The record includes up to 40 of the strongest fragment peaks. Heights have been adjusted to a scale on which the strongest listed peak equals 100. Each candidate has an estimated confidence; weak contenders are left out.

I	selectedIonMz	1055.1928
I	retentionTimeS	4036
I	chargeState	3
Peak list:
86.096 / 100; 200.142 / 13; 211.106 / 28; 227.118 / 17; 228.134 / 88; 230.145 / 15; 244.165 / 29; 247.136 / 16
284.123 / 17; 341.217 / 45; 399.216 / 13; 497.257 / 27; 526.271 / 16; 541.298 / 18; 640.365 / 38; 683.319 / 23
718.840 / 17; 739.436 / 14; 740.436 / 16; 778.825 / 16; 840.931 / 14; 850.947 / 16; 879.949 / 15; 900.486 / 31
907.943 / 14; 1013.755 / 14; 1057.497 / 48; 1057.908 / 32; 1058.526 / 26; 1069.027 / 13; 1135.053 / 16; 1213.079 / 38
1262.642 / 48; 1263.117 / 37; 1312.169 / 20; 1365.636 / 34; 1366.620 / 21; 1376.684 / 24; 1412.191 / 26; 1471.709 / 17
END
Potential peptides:
1. INIAEVVGVQVINLDQAPEGYGEFDAGVPK and a sodium ion in place of a proton (+21.982 Da), position not fixed by the fragments: 0.40
2. anything else: 0.60
Measured neutral mass: 3162.557 Da
Identified fragments:
  244.165 y2
  1365.636 y13
  683.319 y13++
  718.840 y14++
  1135.053 y21++
  1213.079 y23++
  1262.642 y24++
  1312.169 y25++
  1376.684 y26++
  1412.191 y27++
  228.134 b2
  341.217 b3
  541.298 b5
  640.365 b6
  739.436 b7
  211.106 b2-NH3
  200.142 a2
  284.123 PEG internal
  86.096 immonium L/I

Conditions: The sample material stems from Pseudomonas putida KT2440. Sample conditions: strain: KT2440; material: cell pellet; time: 10 hours. Enzyme: trypsin. Instrument used: 6550 iFunnel Q-TOF LC/MS.